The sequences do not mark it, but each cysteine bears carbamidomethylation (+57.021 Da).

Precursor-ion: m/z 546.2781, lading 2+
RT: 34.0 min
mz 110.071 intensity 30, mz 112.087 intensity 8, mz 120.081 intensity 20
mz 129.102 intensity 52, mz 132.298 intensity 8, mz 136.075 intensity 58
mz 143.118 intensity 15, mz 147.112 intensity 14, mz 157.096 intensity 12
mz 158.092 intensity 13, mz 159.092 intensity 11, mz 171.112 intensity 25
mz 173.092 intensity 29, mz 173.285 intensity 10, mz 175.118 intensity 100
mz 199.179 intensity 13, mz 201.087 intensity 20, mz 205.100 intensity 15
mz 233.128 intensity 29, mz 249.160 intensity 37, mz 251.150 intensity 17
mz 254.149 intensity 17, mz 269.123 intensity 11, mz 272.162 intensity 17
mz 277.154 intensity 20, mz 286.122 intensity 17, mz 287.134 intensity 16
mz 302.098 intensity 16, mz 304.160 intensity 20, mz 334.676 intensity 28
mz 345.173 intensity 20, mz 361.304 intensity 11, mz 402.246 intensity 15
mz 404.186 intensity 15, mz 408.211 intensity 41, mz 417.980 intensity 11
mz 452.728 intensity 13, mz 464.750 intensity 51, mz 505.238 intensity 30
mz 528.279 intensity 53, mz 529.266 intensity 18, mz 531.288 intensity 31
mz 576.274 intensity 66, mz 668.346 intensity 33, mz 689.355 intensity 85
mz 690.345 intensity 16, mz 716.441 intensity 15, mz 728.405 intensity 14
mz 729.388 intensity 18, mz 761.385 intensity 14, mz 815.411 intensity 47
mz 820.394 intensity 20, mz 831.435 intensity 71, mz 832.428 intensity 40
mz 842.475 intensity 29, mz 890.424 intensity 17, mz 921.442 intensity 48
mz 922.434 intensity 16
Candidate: ATVMAATAAER (confidence 0.98)
Calculated mass: 1090.5441 Da | Matched intensity: 22% | Bond coverage: 5 of 10 | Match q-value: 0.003 | Protein: Protein rogdi homolog (ROGDI, Q9GZN7) | Residues: 2-12 | Organism: Homo sapiens | Neutral mass: 1090.542 Da | Order not shown by the fragments: A1-T2, A5-A9
Fragment assignments:
immonium R-17 112.09
y1-17 158.09
b2 173.09
y1 175.12
b3-18 254.15
b3 272.16
y2-17 287.13
y2 304.16
y5-18 529.27
y7 689.36
y8 820.39

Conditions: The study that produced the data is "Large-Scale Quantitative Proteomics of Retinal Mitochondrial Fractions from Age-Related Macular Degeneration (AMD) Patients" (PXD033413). Organism: Homo sapiens. Experimental condition: material: retinal pigment epithelium, organelle-enriched fraction; clinical group: early AMD (Minnesota Grading System stage 2). Digestion enzyme: trypsin. These spectra were measured on Orbitrap Fusion Lumos.